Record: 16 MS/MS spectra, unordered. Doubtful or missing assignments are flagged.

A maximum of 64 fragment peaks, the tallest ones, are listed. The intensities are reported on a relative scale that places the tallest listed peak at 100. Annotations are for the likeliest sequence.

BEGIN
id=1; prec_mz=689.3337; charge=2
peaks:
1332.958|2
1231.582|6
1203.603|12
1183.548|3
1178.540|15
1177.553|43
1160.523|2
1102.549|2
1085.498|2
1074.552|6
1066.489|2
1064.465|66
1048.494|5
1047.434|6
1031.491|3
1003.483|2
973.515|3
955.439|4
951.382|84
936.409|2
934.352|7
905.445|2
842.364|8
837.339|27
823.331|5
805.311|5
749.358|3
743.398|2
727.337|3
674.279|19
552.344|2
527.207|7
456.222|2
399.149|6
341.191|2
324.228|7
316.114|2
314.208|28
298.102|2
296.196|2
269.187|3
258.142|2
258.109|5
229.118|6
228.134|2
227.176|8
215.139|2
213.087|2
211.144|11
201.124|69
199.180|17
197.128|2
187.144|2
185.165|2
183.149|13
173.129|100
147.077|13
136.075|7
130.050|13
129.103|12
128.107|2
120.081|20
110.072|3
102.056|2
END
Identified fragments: 147.077 = y1 | 298.102 = y2 | 399.149 = y3 | 527.207 = y4 | 674.279 = y5 | 837.339 = y6 | 951.382 = y7 | 1064.465 = y8 | 1177.553 = y9 | 201.124 = b2 | 314.208 = b3 | 130.050 = y1-NH3 | 934.352 = y7-NH3 | 1047.434 = y8-NH3 | 1160.523 = y9-NH3 | 296.196 = b3-H2O | 173.129 = a2 | 199.180 = IL-CO internal | 227.176 = IL internal | 228.134 = LN internal | 120.081 = imm. F | 136.075 = imm. Y
Best hit: SILLNYFQTEQ plus a sodium ion in place of a proton (+21.982 Da), site not determined (0.90)
Protein match: 40S ribosomal protein S12 (BJF96_g9969, A0A2J8D1Z1)
Organism: Verticillium dahliae
Precursor neutral mass: 1376.653 Da

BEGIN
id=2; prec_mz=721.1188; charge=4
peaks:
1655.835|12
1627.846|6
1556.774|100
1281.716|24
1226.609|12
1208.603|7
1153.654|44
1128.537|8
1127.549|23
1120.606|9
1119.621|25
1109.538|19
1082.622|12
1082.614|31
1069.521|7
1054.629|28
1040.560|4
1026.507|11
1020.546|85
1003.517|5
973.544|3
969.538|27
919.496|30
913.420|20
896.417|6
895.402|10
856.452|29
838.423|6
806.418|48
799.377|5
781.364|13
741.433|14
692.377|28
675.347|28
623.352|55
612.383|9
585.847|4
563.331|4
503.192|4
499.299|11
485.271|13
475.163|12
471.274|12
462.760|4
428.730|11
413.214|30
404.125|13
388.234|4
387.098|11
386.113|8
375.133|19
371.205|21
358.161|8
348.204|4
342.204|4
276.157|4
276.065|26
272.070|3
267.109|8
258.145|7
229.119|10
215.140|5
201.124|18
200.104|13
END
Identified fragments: 276.157 = y2 | 413.214 = y3 | 799.377 = y6 | 913.420 = y7 | 1026.507 = y8 | 1127.549 = y9 | 1226.609 = y10 | 371.205 = b3 | 499.299 = b4 | 612.383 = b5 | 741.433 = b6 | 856.452 = b7 | 428.730 = b7++ | 969.538 = b8 | 485.271 = b8++ | 1082.622 = b9 | 1153.654 = b10 | 1281.716 = b11 | 1556.774 = b13 | 1655.835 = b14 | 258.145 = y2-H2O | 781.364 = y6-H2O | 895.402 = y7-H2O | 1109.538 = y9-H2O | 1208.603 = y10-H2O | 1054.629 = a9 | 1627.846 = a14 | 200.104 = AQ internal | 201.124 = VT internal | 215.140 = TI internal | 229.119 = DL internal | 267.109 = HE internal | 276.065 = C[+57.0215]D internal | 342.204 = DLL internal | 358.161 = LED internal | 375.133 = C[+57.0215]DV internal | 404.125 = QC[+57.0215]D internal | 475.163 = AQC[+57.0215]D internal | 503.192 = QC[+57.0215]DV internal
Best hit: RVDKLEDLLAQC[+57.0215]DVVTINC[+57.0215]P[+15.9949]LHEK (0.70); or none of these (0.30)
Precursor neutral mass: 2880.446 Da

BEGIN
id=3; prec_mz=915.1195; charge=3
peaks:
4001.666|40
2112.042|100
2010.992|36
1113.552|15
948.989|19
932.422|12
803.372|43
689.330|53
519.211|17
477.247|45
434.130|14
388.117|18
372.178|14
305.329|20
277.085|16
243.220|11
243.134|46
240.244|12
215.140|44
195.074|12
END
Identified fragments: 477.247 = y4 | 689.330 = y6 | 803.372 = y7 | 948.989 = y16++ | 2010.992 = y17 | 2112.042 = y18 | 243.134 = b2 | 372.178 = b3 | 519.211 = b4 | 215.140 = a2 | 277.085 = EM[+15.9949] internal
Best hit: IEEM[+15.9949]ITNGLRPEQ[+0.9840]LWINPDC[+57.0215]GLK (0.45); or IEEM[+15.9949]ITN[+0.9840]GLRPEQLWINPDC[+57.0215]GLK (0.40); or none of these (0.15)
Positional isomers that this scan does not fully resolve.
Protein match: 5-methyltetrahydropteroyltriglutamate--homocysteine S-methyltransferase (BJF96_g7492, A0A2J8FR33)
Organism: Verticillium dahliae
Precursor neutral mass: 2742.337 Da

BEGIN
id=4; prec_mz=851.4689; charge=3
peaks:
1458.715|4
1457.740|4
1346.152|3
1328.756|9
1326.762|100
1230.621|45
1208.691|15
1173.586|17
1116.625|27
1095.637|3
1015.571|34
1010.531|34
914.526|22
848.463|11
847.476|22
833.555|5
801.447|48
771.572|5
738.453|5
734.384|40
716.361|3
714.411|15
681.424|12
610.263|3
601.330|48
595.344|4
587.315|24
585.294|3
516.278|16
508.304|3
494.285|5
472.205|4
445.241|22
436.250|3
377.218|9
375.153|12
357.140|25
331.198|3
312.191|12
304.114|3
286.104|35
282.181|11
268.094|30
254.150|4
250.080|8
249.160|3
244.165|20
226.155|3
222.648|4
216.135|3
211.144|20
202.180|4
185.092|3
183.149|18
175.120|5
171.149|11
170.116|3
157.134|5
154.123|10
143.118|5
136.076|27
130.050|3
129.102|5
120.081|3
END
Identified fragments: 244.165 = y2 | 331.198 = y3 | 445.241 = y5 | 516.278 = y6 | 587.315 = y7 | 734.384 = y8 | 847.476 = y9 | 1010.531 = y10 | 1173.586 = y11 | 1230.621 = y12 | 1457.740 = y15 | 216.135 = b2 | 249.160 = b5++ | 681.424 = b7 | 738.453 = b8 | 1208.691 = b14 | 129.102 = y1-H2O | 226.155 = y2-H2O | 282.181 = APL internal | 120.081 = imm. F | 136.076 = imm. Y
Best hit: SKAPLAIGLTAAGGIGYYLFAAGGSPK with an M+1 precursor (0.99)
Monoisotopic mass: 2550.3846 Da
Intensity explained: 36%
Precursor neutral mass: 2551.385 Da (M+1 peak)

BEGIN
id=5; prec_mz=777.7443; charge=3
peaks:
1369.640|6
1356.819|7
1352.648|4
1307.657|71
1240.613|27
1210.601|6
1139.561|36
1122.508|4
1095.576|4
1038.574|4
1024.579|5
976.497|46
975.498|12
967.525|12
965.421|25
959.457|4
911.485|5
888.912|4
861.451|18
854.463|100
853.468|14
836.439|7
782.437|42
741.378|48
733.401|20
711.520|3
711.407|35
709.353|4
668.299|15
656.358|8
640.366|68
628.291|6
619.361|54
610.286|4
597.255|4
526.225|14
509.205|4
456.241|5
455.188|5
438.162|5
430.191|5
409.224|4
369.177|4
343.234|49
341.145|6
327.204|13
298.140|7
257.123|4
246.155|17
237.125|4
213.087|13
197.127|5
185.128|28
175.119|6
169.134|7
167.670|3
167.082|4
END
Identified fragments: 343.234 = y3 | 640.366 = y6 | 711.407 = y7 | 782.437 = y8 | 853.468 = y9 | 967.525 = y10 | 1038.574 = y11 | 1095.576 = y12 | 1210.601 = y13 | 1307.657 = y14 | 911.485 = b9 | 456.241 = b9++ | 1024.579 = b10 | 836.439 = y9-NH3 | 257.123 = ANA internal | 298.140 = PAE internal | 327.204 = PTK internal | 341.145 = PN[+0.9840]GA internal | 369.177 = APAE internal | 430.191 = KEGD internal | 455.188 = PN[+0.9840]GAN internal | 526.225 = PN[+0.9840]GANA internal | 628.291 = PTKEGD internal
Best hit: AVPTKEGDILPN[+0.9840]GANAAAPAEPVK (0.90)
Monoisotopic mass: 2330.2118 Da
Intensity explained: 41%
Precursor neutral mass: 2330.211 Da

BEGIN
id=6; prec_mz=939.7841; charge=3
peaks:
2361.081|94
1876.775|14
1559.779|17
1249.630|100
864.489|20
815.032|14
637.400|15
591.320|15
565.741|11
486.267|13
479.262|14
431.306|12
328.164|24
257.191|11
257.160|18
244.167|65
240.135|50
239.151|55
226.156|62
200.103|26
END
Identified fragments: 244.167 = y2 | 486.267 = y4 | 2361.081 = y22 | 200.103 = b2 | 328.164 = b3 | 226.156 = y2-H2O | 240.135 = PAA internal
Best hit: AQQKPSEPEPVARPAAADDEQDNQPK with an M+1 precursor (0.55); or none of these (0.45)
Precursor neutral mass: 2816.330 Da (M+1 peak)

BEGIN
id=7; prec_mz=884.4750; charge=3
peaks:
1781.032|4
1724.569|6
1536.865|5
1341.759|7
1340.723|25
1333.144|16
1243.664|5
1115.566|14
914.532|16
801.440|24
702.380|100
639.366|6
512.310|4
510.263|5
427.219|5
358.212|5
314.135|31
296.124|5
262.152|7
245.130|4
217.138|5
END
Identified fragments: 262.152 = y2 | 702.380 = y6 | 801.440 = y7 | 914.532 = y8 | 1536.865 = y14 | 1115.566 = b10 | 245.130 = PF internal | 296.124 = PTD-H2O internal | 314.135 = PTD internal | 358.212 = PFL internal | 427.219 = PTDL internal
Best hit: VVSDLDEPFLPVPTDLLVPLTESR (0.90)
Monoisotopic mass: 2650.4105 Da
Intensity explained: 72%
Protein match: Protein transport protein SEC24 (BJF96_g10004, A0A2J8DY81)
Organism: Verticillium dahliae
Precursor neutral mass: 2650.403 Da
Specificity: one end was not made by the enzyme

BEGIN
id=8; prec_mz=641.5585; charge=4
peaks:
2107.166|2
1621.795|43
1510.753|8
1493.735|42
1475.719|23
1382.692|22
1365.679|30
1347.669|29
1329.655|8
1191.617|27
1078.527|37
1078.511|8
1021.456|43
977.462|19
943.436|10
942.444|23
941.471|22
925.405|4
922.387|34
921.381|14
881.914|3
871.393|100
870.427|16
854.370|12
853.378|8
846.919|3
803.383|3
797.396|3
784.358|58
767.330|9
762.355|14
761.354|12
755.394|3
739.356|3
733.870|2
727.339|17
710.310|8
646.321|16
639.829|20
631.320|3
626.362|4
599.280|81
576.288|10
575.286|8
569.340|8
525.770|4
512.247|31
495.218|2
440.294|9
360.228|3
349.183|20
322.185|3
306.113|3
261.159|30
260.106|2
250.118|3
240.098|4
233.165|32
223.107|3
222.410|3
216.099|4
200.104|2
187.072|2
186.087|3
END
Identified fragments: 349.183 = y3 | 512.247 = y4 | 599.280 = y5 | 727.339 = y6 | 784.358 = y7 | 871.393 = y8 | 440.294 = b3 | 569.340 = b4 | 626.362 = b5 | 870.427 = b7 | 941.471 = b8 | 1078.527 = b9 | 1191.617 = b10 | 639.829 = b11++ | 1365.679 = b12 | 1493.735 = b13 | 1621.795 = b14 | 846.919 = b15++ | 495.218 = y4-NH3 | 710.310 = y6-NH3 | 767.330 = y7-NH3 | 853.378 = y8-H2O | 854.370 = y8-NH3 | 925.405 = y9-NH3 | 1347.669 = b12-H2O | 1475.719 = b13-H2O | 881.914 = b16-NH3++ | 186.087 = GQ internal | 187.072 = EG internal | 200.104 = QA internal | 216.099 = SQ internal | 322.185 = AHL internal
Best hit: [+57.0215]-RLLEGEDAHLSSQQASGQSYSSR (0.70); or none of these (0.30)
Precursor neutral mass: 2562.205 Da

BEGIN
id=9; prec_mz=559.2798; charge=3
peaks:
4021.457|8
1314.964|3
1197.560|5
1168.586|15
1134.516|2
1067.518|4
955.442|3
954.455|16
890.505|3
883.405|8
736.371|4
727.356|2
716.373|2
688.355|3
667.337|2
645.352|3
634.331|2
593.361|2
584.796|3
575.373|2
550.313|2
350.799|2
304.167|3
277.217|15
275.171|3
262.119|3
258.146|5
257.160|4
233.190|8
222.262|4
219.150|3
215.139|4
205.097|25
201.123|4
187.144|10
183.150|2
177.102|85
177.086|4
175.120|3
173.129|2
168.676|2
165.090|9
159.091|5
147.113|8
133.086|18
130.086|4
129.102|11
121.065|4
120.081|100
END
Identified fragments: 147.113 = y1 | 275.171 = y2 | 645.352 = y5 | 883.405 = y7 | 954.455 = y8 | 1067.518 = y9 | 1168.586 = y10 | 584.796 = y10++ | 634.331 = y11++ | 736.371 = y13++ | 205.097 = b2 | 262.119 = b3 | 129.102 = y1-H2O | 130.086 = y1-NH3 | 257.160 = y2-H2O | 258.146 = y2-NH3 | 727.356 = y13-H2O++ | 177.102 = a2 | 173.129 = VT-CO internal | 187.144 = TL-CO internal | 201.123 = VT internal | 215.139 = TL internal | 304.167 = GFV internal | 120.081 = imm. F
Best hit: GFGFVTLASEELQQK with a sodium ion in place of a proton (+21.982 Da) (unlocalised) (0.90)
Protein match: RRM domain-containing protein (BJF96_g2511, A0A2J8FCL4)
Organism: Verticillium dahliae
Precursor neutral mass: 1674.818 Da

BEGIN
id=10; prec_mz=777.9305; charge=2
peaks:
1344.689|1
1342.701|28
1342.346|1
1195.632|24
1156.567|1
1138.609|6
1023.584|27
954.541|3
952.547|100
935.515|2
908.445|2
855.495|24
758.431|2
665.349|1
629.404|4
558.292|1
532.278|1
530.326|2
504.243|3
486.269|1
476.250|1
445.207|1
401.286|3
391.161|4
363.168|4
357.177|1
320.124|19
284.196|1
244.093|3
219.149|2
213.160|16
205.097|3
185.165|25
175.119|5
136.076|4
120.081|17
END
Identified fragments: 175.119 = y1 | 401.286 = y3 | 530.326 = y4 | 629.404 = y5 | 855.495 = y7 | 952.547 = y8 | 1023.584 = y9 | 1138.609 = y10 | 1195.632 = y11 | 1342.701 = y12 | 213.160 = b2 | 532.278 = b5 | 935.515 = y8-NH3 | 908.445 = b9-H2O | 185.165 = a2 | 205.097 = FG internal | 244.093 = GDA internal | 320.124 = FGD internal | 391.161 = FGDA internal | 665.349 = PPEVEL internal | 120.081 = imm. F
Best hit: LVFGDAPPEVELIR (0.99)
Monoisotopic mass: 1553.8453 Da
Intensity explained: 92%
Protein match: NmrA-like domain-containing protein (BJF96_g10301, A0AA44W7I1)
Organism: Verticillium dahliae
Precursor neutral mass: 1553.846 Da
Specificity: one end was not made by the enzyme

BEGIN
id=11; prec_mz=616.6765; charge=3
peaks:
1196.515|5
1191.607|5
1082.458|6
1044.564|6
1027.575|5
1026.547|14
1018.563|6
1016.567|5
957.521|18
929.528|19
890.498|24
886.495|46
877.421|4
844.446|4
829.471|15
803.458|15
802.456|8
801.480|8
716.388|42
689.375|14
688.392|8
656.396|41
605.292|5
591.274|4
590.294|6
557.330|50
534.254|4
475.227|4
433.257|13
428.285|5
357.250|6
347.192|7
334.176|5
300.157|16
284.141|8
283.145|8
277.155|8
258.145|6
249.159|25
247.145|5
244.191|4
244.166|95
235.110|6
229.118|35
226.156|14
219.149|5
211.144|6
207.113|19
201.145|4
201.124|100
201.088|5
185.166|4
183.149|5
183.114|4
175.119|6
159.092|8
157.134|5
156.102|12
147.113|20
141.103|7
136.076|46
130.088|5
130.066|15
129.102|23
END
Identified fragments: 147.113 = y1 | 244.166 = y2 | 357.250 = y3 | 428.285 = y4 | 557.330 = y5 | 656.396 = y6 | 890.498 = y8 | 1018.563 = y10 | 277.155 = b2 | 433.257 = b3 | 716.388 = b5 | 829.471 = b6 | 886.495 = b7 | 1044.564 = b9 | 129.102 = y1-H2O | 130.088 = y1-NH3 | 226.156 = y2-H2O | 1026.547 = b9-H2O | 249.159 = a2 | 688.392 = a5 | 801.480 = a6 | 1016.567 = a9 | 183.149 = LP-CO internal | 201.088 = EA internal | 201.124 = VE-CO internal | 207.113 = SF-CO internal | 211.144 = LP internal | 219.149 = FV-CO internal | 229.118 = VE internal | 235.110 = SF internal | 247.145 = FV internal | 284.141 = PW internal | 300.157 = VEA internal | 334.176 = SFV internal | 136.076 = imm. Y | 159.092 = imm. W
Best hit: LYRPWLGASFVEALPK with an M+1 precursor (0.99)
Monoisotopic mass: 1846.0141 Da
Intensity explained: 78%
Protein match: Sulfite reductase [NADPH] subunit beta (BJF96_g9088, A0A2J8D6Q7)
Organism: Verticillium dahliae
Precursor neutral mass: 1847.008 Da (M+1 peak)

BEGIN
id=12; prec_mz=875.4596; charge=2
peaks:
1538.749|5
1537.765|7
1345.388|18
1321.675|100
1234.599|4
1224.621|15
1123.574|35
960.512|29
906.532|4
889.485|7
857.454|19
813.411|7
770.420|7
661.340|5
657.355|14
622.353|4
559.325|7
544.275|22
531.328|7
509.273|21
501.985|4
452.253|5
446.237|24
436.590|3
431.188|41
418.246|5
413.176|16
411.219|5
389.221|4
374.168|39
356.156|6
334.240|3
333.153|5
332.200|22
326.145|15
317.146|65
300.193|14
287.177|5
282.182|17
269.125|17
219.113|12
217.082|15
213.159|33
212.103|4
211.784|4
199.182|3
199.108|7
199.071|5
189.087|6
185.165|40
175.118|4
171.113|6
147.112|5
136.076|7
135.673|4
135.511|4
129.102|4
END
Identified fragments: 147.112 = y1 | 452.253 = y4 | 509.273 = y5 | 622.353 = y6 | 889.485 = y9 | 960.512 = y10 | 1123.574 = y11 | 1224.621 = y12 | 1321.675 = y13 | 661.340 = y13++ | 1537.765 = y15 | 213.159 = b2 | 300.193 = b3 | 129.102 = y1-H2O | 282.182 = b3-H2O | 411.219 = b4-H2O | 185.165 = a2 | 171.113 = GL internal | 189.087 = SE-CO internal | 199.071 = SE-H2O internal | 199.108 = PT internal | 217.082 = SE internal | 136.076 = imm. Y
Best hit: LVSEPTYAN[-17.0265]GLIGGFTK (0.70); or none of these (0.30)
Precursor neutral mass: 1748.905 Da

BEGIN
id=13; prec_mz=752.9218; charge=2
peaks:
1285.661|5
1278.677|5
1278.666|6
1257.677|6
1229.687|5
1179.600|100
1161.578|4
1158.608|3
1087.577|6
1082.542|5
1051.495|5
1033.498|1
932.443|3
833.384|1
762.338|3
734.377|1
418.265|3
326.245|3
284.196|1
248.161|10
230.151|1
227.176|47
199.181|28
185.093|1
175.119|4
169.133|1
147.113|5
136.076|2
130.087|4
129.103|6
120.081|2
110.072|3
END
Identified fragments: 147.113 = y1 | 248.161 = y2 | 418.265 = y4 | 1082.542 = y10 | 1179.600 = y11 | 1278.666 = y12 | 227.176 = b2 | 326.245 = b3 | 1087.577 = b10 | 1158.608 = b11 | 1257.677 = b12 | 129.103 = y1-H2O | 130.087 = y1-NH3 | 230.151 = y2-H2O | 1161.578 = y11-H2O | 199.181 = a2 | 1229.687 = a12 | 185.093 = PS internal
Best hit: LLVPSINVNDAVTK with a sodium ion in place of a proton (+21.982 Da) (unlocalised) (0.90)
Protein match: Adenosylhomocysteinase (BJF96_g5168, A0A2J8F7L7)
Organism: Verticillium dahliae
Precursor neutral mass: 1503.829 Da

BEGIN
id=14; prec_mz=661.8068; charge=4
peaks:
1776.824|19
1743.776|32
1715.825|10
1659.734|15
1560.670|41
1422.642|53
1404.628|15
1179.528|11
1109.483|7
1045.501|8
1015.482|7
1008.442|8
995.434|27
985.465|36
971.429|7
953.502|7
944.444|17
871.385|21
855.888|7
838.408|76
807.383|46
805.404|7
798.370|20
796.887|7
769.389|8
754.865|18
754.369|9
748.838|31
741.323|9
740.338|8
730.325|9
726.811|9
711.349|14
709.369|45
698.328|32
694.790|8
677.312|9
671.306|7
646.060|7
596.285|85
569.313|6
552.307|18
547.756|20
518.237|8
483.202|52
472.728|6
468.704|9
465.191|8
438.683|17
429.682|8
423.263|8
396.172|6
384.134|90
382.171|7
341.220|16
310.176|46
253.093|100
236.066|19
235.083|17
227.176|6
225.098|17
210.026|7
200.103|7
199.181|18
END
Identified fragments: no assignments
Best hit: none found
Precursor neutral mass: 2643.198 Da

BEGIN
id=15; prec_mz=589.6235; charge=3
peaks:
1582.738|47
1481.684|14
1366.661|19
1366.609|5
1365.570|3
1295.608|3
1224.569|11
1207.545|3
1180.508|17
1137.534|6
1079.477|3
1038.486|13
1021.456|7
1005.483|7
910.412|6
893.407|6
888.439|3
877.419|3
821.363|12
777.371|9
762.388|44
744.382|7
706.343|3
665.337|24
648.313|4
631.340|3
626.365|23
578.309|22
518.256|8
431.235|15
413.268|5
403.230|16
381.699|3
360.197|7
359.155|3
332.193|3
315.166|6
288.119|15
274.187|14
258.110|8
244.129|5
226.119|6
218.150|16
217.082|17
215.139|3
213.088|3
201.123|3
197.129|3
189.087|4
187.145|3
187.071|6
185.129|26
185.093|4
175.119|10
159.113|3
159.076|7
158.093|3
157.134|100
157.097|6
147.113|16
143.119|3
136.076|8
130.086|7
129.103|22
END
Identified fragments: 147.113 = y1 | 218.150 = y2 | 332.193 = y3 | 403.230 = y4 | 518.256 = y5 | 631.340 = y6 | 910.412 = y8 | 1038.486 = y9 | 1137.534 = y10 | 1224.569 = y11 | 1295.608 = y12 | 648.313 = y12++ | 1366.661 = y13 | 1481.684 = y14 | 1582.738 = y15 | 185.129 = b2 | 129.103 = y1-H2O | 130.086 = y1-NH3 | 201.123 = y2-NH3 | 315.166 = y3-NH3 | 893.407 = y8-NH3 | 1021.456 = y9-NH3 | 1207.545 = y11-NH3 | 157.134 = a2 | 159.076 = AS internal | 187.071 = DA internal | 187.145 = IT-CO internal | 189.087 = TD-CO internal | 197.129 = IT-H2O internal | 215.139 = IT internal | 217.082 = TD internal | 258.110 = DAA internal | 288.119 = TDA internal | 359.155 = TDAA internal
Best hit: AITDAASVQEQLDANAK plus a sodium ion in place of a proton (+21.982 Da), site not determined (0.90)
Protein match: 5-methyltetrahydropteroyltriglutamate--homocysteine S-methyltransferase (BJF96_g7492, A0A2J8FR33)
Organism: Verticillium dahliae
Precursor neutral mass: 1765.849 Da

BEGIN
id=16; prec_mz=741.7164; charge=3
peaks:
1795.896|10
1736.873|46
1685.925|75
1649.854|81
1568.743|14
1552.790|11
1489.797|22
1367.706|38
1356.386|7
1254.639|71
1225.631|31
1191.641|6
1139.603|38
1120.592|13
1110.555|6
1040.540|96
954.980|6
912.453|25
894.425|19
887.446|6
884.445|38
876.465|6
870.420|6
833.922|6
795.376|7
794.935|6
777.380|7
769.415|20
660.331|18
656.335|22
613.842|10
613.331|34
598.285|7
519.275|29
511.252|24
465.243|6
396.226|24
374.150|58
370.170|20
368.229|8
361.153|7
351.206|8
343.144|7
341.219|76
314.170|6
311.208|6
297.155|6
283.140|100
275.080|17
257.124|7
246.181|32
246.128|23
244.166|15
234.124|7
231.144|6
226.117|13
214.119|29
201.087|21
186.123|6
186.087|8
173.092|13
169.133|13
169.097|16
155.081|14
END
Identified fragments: 244.166 = y2 | 341.219 = y3 | 777.380 = y15++ | 833.922 = y16++ | 1795.896 = y17 | 954.980 = y18++ | 201.087 = b2 | 314.170 = b3 | 876.465 = y9-H2O | 173.092 = a2
Best hit: EAILEIVDSDSRGDGQPVPPK with an M+1 precursor (0.75); or none of these (0.25)
Precursor neutral mass: 2222.127 Da (M+1 peak)

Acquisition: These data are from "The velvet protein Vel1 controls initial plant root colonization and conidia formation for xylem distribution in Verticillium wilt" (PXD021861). The sample material stems from Verticillium dahliae JR2. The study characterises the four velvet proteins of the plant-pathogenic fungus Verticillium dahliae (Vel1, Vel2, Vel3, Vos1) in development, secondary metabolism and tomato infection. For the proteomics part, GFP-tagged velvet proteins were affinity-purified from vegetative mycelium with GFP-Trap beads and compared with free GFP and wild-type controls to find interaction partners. Enzyme: trypsin. These spectra were measured on Q Exactive HF. Multiply charged fragments may be listed at their singly charged m/z, since the data were charge-deconvoluted.